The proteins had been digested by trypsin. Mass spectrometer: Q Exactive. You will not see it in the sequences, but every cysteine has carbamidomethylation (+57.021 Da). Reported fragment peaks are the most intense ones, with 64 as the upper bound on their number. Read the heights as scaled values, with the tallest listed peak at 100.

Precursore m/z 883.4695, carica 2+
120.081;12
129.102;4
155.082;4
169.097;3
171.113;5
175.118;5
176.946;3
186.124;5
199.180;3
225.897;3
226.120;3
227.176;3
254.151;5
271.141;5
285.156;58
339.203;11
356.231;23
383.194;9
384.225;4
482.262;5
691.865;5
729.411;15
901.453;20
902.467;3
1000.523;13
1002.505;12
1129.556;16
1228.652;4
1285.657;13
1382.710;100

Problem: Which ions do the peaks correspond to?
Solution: y1 (175.12), y5 (729.41), y7 (901.45), y8 (1000.52), y9 (1129.56), y10 (1228.65), y11 (1285.66), y12 (1382.71), y12++ (691.87), b2 (171.11), b3 (285.16), b4 (384.23), a4 (356.23), internal PG (155.08), internal VPG (254.15), internal GNV (271.14), internal PGVE (383.19), internal PGVEV (482.26), immonium F (120.08)

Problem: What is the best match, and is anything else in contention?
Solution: {"IGNVPGVEVGDIFFFR": "99%"}